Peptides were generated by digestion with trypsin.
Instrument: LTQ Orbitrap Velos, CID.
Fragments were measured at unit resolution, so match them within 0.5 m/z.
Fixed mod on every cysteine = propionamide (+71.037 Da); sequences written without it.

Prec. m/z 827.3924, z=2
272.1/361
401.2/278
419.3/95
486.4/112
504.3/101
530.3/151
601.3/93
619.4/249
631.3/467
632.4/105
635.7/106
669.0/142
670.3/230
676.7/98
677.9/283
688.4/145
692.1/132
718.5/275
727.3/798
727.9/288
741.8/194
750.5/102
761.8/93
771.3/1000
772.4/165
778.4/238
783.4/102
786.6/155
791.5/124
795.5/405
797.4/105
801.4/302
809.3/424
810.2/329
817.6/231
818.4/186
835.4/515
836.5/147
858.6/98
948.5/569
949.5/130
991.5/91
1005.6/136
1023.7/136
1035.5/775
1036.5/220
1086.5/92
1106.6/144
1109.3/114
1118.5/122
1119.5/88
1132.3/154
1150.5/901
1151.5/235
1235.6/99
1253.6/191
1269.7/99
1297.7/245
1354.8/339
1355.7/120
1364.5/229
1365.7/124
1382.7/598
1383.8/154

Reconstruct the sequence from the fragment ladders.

A precursor at m/z 827.3924 with charge 2+ means a neutral mass of 1652.770 Da.

The y ions, taken from the C-terminus, build up from water plus a proton (19.018):
y2 272.1: +253.1 = perhaps P + R (order unknown)
y3 401.2: +129.1 = E
y4 530.3: +129.1 = E
y5 631.3: +101.0 = T
y6 778.4: +147.1 = perhaps F, or M(+15.99)
y7 835.4: +57.0 = G
y8 948.5: +113.1 = L/I
y9 1035.5: +87.0 = S
y10 1150.5: +115.0 = D
y11 1297.7: +147.2 = F
y12 1354.8: +57.1 = G
From: last y ion; to: whole peptide (MH+); difference: 299.0 = perhaps L/I + W (order unknown)

b ions read from the N-terminal end; the starting point is a proton (1.007):
b ion 504.3: +503.3 = an open gap
b ion 619.4: +115.1 = D
b ion 1023.7: +404.3 = an open gap
b ion 1253.6: +229.9 = perhaps D + D, or E + T, or M + V (order unknown)
b ion 1382.7: +129.1 = E
Between the last b ion and the whole peptide (MH+ - H2O): 253.1 = perhaps P + R (order unknown)

Together the steps give [299.0 Da]GFDSLG[147.1 Da]TEE[253.1 Da], with each open stretch written as its mass. Mass does not tell L from I, so L stands for either.

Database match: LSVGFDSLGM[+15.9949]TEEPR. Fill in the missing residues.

LSV weighs 299.185, for the gap of 299.0.
M[+15.9949] weighs 147.035, for the gap of 147.1.
PR weighs 253.154, for the gap of 253.1.
Calculated mass 1652.772 Da; observed 1652.770 Da.

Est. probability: 0.99
Fragment matches:
272.1  y2
401.2  y3
486.4  b5-H2O
504.3  b5
530.3  y4
601.3  b6-H2O
619.4  b6
631.3  y5
632.4  y5 isotope
677.9  y12++
688.4  b7-H2O
727.3  y13++
771.3  y14++
778.4  y6
801.4  b8-H2O
835.4  y7
836.5  y7 isotope
948.5  y8
949.5  y8 isotope
1005.6  b10-H2O
1023.7  b10
1035.5  y9
1036.5  y9 isotope
1106.6  b11-H2O
1150.5  y10
1151.5  y10 isotope
1235.6  b12-H2O
1253.6  b12
1297.7  y11
1354.8  y12
1355.7  y12 isotope
1382.7  b13
1383.8  b13 isotope